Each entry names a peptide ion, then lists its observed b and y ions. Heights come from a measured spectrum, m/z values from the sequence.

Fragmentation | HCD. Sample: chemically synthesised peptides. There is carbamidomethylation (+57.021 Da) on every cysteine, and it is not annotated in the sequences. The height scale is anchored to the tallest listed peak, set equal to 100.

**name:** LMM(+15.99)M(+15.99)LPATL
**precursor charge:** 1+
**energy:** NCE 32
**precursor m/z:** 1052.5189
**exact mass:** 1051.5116
#	Product m/z	Intensity	label
1	233.150	10	y2
2	245.132	13	b2
3	392.167	100	b3
4	401.239	28	y4
5	514.324	10	y5
6	539.203	86	b4
7	652.287	11	b5
//

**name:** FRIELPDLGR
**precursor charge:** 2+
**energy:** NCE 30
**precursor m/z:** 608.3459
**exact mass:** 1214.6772
#	Product m/z	Intensity	label
1	175.119	10	y1
2	304.177	8	b2
3	345.224	100	y3
4	546.303	8	b4
5	557.304	9	y5
6	659.388	8	b5
7	670.388	11	y6
8	871.467	97	b7
9	912.515	17	y8
10	984.551	5	b8
11	1041.573	5	b9
//

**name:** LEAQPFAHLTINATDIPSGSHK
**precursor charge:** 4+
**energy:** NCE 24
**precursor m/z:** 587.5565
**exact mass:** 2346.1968
#	Product m/z	Intensity	label
1	147.113	3	y1
2	243.134	33	b2
3	306.659	46	y6++
4	314.171	4	b3
5	363.201	2	y7++
6	442.230	10	b4
7	515.257	9	y5
8	611.335	4	b11++
9	612.310	100	y6
10	635.999	31	y18+++
11	668.356	14	b12++
12	702.364	26	y20+++
13	703.875	13	b13++
14	727.386	3	y14++
15	745.378	12	y21+++
16	811.912	34	b15++
17	831.434	3	y16++
18	840.421	16	y8
19	941.469	5	y9
20	953.495	45	y18++
//

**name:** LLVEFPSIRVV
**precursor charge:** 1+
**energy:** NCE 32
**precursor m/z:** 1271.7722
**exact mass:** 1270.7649
#	Product m/z	Intensity	label
1	227.175	19	b2
2	326.244	11	b3
3	373.256	6	y3
4	455.286	20	b4
5	486.340	6	y4
6	602.355	10	b5
7	670.425	28	y6
8	699.408	4	b6
9	786.440	3	b7
10	817.493	100	y7
11	946.536	3	y8
12	1045.604	5	y9
13	1055.625	25	b9
14	1154.693	7	b10
//